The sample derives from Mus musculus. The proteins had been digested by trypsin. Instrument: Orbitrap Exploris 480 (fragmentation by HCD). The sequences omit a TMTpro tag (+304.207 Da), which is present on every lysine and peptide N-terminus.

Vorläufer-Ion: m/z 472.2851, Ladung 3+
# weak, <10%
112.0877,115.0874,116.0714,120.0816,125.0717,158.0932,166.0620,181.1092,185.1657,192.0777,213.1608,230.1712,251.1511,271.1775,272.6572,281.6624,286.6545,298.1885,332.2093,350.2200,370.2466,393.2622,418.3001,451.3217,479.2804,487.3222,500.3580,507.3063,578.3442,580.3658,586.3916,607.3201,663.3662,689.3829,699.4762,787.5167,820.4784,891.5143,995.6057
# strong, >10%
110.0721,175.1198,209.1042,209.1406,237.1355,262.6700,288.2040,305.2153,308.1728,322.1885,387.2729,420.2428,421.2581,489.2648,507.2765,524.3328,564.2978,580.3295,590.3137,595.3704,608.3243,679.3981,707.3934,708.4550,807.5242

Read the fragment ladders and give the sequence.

Precursor at m/z 472.2851 and 3+, hence neutral mass 1413.833 Da.

Start at 19.018 (water plus a proton) and follow the y series from the C-terminus:
y1 175.1198: +156.1020 = R
y2 288.2040: +113.0842 = L/I
y3 387.2729: +99.0689 = V
y4 524.3328: +137.0599 = H
y5 595.3704: +71.0376 = A
y6 708.4550: +113.0846 = L/I
y7 807.5242: +99.0692 = V
y9 995.6057: +188.0815 = tentatively G + M, or S + T, order unknown
The last y ion falls 419.24 short of MH+, which corresponds to D with the terminal +304.21

b ions read from the N-terminal end; the starting point is a proton (1.007):
b1 420.2428: +419.2355 = D with the terminal +304.21
b2 507.2765: +87.0337 = S
b3 608.3243: +101.0478 = T
b4 707.3934: +99.0691 = V
b5 820.4784: +113.0850 = L/I
b6 891.5143: +71.0359 = A

The matching sequence is DSTVLAHVLR, which has a calculated mass of 1413.826 Da. Caveat: nothing in these steps tells L from I.

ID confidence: near certain, 99%
Assigned peaks:
175.1198  y1
288.2040  y2
387.2729  y3
524.3328  y4
262.6700  y4(2+)
595.3704  y5
298.1885  y5(2+)
708.4550  y6
807.5242  y7
995.6057  y9
420.2428  b1
507.2765  b2
608.3243  b3
707.3934  b4
820.4784  b5
891.5143  b6
158.0932  y1-17
271.1775  y2-17
370.2466  y3-17
507.3063  y4-17
578.3442  y5-17
489.2648  b2-18
590.3137  b3-18
689.3829  b4-18
479.2804  a2
580.3295  a3
679.3981  a4
181.1092  internal AH-28
185.1657  internal VL-28
209.1042  internal AH
209.1406  internal HV-28
213.1608  internal VL
237.1355  internal HV
308.1728  internal AHV
322.1885  internal LAH
350.2200  internal HVL
421.2581  internal VLAH
110.0721  immonium H
112.0877  immonium R-17
305.2153  cleaved tag